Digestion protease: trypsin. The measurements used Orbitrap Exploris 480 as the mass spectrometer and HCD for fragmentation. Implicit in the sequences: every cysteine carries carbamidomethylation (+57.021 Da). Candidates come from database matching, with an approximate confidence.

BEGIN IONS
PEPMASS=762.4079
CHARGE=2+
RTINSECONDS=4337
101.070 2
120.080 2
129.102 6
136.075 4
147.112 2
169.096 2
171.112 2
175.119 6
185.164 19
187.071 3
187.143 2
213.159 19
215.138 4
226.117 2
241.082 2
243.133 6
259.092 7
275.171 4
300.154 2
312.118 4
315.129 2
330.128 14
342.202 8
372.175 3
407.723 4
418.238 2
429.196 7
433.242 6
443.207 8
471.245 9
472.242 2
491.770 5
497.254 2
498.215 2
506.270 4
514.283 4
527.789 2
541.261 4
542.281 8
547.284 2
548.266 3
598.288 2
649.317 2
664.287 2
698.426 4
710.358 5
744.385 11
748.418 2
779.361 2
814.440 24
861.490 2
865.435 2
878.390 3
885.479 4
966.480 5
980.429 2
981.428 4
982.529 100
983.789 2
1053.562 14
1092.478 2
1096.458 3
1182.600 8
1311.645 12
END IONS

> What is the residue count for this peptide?
The peptide has 15 residues.

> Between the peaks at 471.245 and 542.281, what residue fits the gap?
Subtraction gives 71.036, which matches the residue mass of alanine (A) (71.037).

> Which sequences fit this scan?
- VIEEAPAPGLEAATR: very high, 99%

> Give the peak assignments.
ion	m/z
y1	175.119
y4	418.238
y5	547.284
y8	814.440
y8^2	407.723
y9	885.479
y10	982.529
y10^2	491.770
y11	1053.562
y12	1182.600
y13	1311.645
b2	213.159
b3	342.202
b4	471.245
b5	542.281
b7	710.358
a2	185.164
a5	514.283
int AP	169.096
int GL	171.112
int IE-CO	215.138
int APG	226.117
int EE-H2O	241.082
int IE	243.133
int EE	259.092
int GLE	300.154
int EEA-H2O	312.118
int EEA	330.128
int IEE	372.175

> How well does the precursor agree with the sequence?
m/z calculated: 762.4068. Resulting error: +1.4 ppm.